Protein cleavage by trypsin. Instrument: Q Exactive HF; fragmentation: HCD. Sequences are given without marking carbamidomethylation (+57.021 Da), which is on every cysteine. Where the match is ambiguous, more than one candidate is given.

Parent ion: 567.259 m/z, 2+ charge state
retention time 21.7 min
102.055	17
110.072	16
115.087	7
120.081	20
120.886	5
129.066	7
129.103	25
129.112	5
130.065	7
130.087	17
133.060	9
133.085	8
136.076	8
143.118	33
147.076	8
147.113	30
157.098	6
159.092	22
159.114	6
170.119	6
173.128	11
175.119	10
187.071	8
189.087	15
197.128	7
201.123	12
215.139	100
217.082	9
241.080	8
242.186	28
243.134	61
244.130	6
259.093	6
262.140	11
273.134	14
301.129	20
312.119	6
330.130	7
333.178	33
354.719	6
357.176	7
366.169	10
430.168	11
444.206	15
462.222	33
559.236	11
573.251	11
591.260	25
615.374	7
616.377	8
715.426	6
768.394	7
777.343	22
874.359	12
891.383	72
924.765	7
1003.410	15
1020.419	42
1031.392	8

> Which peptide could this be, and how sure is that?
IENWEEADK
Conf.: 99%

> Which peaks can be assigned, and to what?
102.055: E immonium; 129.103: y1-H2O; 130.087: y1-NH3; 147.113: y1; 159.092: W immonium; 187.071: internal AD; 215.139: a2; 241.080: internal EE-H2O; 243.134: b2; 244.130: y2-H2O; 259.093: internal EE; 262.140: y2; 273.134: internal NW-CO; 301.129: internal NW; 312.119: internal EEA-H2O; 330.130: internal EEA; 333.178: y3; 357.176: b3; 444.206: y4-H2O; 462.222: y4; 573.251: y5-H2O; 591.260: y5; 777.343: y6; 874.359: y7-NH3; 891.383: y7; 1003.410: y8-NH3; 1020.419: y8

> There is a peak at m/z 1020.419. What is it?
m/z: 1020.419 | Ion: y8 | Description: the last 8 residues (ENWEEADK), charge 1+

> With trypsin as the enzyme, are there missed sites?
None were missed.